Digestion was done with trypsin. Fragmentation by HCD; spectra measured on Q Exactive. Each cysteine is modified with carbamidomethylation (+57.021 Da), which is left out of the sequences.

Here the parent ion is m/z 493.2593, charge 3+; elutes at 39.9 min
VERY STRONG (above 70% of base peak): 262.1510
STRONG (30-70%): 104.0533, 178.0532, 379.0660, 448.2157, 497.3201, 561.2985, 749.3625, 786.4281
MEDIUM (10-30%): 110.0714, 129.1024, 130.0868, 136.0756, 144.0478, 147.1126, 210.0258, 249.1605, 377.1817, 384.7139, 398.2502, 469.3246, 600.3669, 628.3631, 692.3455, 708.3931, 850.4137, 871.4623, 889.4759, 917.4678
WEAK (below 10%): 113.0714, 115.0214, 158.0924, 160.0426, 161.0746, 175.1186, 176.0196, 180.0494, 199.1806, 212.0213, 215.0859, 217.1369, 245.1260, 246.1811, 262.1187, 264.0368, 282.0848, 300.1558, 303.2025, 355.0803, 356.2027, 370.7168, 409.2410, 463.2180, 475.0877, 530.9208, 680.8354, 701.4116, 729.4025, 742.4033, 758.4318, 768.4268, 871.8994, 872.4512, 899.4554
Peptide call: RIGAVMTGMIADSR
Estimated confidence: 99%
Modified residues: none
Precursor mass error: +1.3 ppm
Order not fixed by the main ion series: R1-A4
Fragment assignments: 104.0533 -> immonium M; 158.0924 -> y1-NH3; 175.1186 -> y1; 245.1260 -> y2-NH3; 249.1605 -> b5²⁺; 262.1510 -> y2; 300.1558 -> internal-IAD; 356.2027 -> b7-H2O²⁺; 377.1817 -> y3; 384.7139 -> b8-H2O²⁺; 398.2502 -> b4; 448.2157 -> y4; 469.3246 -> a5; 497.3201 -> b5; 561.2985 -> y5; 600.3669 -> a6; 628.3631 -> b6; 692.3455 -> y6; 701.4116 -> a7; 729.4025 -> b7; 749.3625 -> y7; 758.4318 -> a8; 768.4268 -> b8-H2O; 786.4281 -> b8; 850.4137 -> y8; 889.4759 -> a9; 899.4554 -> b9-H2O; 917.4678 -> b9